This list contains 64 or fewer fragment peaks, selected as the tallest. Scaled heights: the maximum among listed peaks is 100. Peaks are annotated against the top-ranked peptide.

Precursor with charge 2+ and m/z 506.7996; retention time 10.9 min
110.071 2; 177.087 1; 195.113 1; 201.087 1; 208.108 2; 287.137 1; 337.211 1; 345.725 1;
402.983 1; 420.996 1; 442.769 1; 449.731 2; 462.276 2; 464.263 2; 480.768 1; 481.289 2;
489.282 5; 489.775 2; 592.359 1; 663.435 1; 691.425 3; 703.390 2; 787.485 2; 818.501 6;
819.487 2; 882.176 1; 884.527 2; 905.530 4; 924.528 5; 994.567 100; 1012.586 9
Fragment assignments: {"177.087": "y2", "208.108": "b2-H2O", "287.137": "y3-H2O", "345.725": "b6-H2O 2+", "442.769": "y8 2+", "462.276": "b8 2+", "464.263": "b4-NH3", "481.289": "b4", "592.359": "b5-NH3", "691.425": "b6-NH3", "787.485": "y7", "818.501": "b7-H2O", "819.487": "b7-NH3", "884.527": "y8", "905.530": "b8-H2O", "1012.586": "prec"}
Top candidate: QPVRKVQSA, 0.99
PTMs: none
Error: +2.1 ppm
Intensity explained: 24%
Residues whose order the peaks leave open: V3-R4, K5-Q7

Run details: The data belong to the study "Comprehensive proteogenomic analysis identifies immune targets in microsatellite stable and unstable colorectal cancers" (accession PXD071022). The material is from Homo sapiens. Conditions of this sample: material: primary tumor tissue (large intestine); clinical group: mucinous adenocarcinoma; extract: HLA class I peptides (W6/32 immunoprecipitation). Proteolytic digestion was not part of the sample preparation. Mass spectrometer: Orbitrap Ascend.